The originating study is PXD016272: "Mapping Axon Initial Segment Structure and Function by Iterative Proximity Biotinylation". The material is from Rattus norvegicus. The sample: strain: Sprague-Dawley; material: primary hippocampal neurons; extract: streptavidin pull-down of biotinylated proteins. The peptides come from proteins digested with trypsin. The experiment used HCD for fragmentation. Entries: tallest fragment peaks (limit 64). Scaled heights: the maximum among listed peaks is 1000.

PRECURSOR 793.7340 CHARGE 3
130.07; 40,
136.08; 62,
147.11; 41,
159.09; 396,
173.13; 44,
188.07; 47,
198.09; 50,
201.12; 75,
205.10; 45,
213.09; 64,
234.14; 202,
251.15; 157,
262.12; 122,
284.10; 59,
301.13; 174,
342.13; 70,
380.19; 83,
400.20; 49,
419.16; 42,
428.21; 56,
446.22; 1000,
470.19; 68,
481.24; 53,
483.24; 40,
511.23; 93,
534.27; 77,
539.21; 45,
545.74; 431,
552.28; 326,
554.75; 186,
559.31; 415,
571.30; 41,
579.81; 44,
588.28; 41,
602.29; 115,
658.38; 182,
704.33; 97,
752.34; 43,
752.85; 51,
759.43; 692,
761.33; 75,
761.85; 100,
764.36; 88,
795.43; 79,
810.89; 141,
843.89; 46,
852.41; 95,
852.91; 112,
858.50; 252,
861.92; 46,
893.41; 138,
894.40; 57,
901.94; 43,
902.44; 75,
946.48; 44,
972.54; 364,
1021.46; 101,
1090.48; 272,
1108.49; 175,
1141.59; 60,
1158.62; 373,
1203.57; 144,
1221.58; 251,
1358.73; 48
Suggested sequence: IHETAPDEQSIWNVTVLPN[Deamidated]SK
Estimated confidence: secure
Modifications: deamidation on N19
Elemental formula: C105H163N27O36
Mass error: +2.0 ppm
Backbone bonds with an ion: 16 of 20
Source protein: Neurofascin (Nfasc, P97685)
Taxon: Rattus norvegicus
Observed mass: 2378.180 Da
Stretches of unproven order: I1-H2, P6-D7, E8-Q9, P18-N19
Labelled peaks:
  147.11 y1
  234.14 y2
  446.22 y4
  559.31 y5
  658.38 y6
  759.43 y7
  858.50 y8
  972.54 y9
  1158.62 y10
  579.81 y10²⁺
  1358.73 y12
  251.15 b2
  380.19 b3
  481.24 b4
  552.28 b5
  764.36 b7
  1021.46 b9
  511.23 b9²⁺
  1108.49 b10
  554.75 b10²⁺
  1221.58 b11
  704.33 b12²⁺
  810.89 b14²⁺
  428.21 y4-H2O
  1141.59 y10-NH3
  571.30 y10-NH3²⁺
  534.27 b5-H2O
  1090.48 b10-H2O
  545.74 b10-H2O²⁺
  1203.57 b11-H2O
  602.29 b11-H2O²⁺
  852.41 b15-H2O²⁺
  901.94 b16-H2O²⁺
  173.13 int(SI-CO)
  201.12 int(SI)
  213.09 int(PD)
  301.13 int(WN)
  342.13 int(PDE)
  400.20 int(WNV)
  470.19 int(PDEQ)
  159.09 imm(W)
  852.91 b15-H2O²⁺ isotope
  902.44 b16-H2O²⁺ isotope